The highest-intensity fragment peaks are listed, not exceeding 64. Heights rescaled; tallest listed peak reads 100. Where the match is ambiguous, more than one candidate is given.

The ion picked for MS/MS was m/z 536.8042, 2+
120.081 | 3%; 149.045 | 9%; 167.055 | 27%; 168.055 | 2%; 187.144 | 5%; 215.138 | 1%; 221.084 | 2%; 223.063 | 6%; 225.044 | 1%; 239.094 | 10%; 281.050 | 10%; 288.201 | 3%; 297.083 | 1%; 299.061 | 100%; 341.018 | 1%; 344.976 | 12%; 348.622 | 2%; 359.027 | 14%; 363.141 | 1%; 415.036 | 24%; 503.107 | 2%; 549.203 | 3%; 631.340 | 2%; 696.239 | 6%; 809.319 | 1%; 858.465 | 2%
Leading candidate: TLNIIDDIR, strong
PTMs: none | Molecular formula: C46H81N13O16 | Theoretical neutral mass: 1071.5924 Da | Cleavages seen: 3 of 8 | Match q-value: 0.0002 | Neutral mass: 1071.594 Da | Stretches of unproven order: T1-L2, N3-I4, I5-D7, I8-R9
Fragment ions: 288.20: y2, 631.34: y5, 858.47: y7, 215.14: b2, 187.14: a2

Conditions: The proteins were cleaved with trypsin. Peptides were fragmented with HCD and the spectra were recorded on Q Exactive.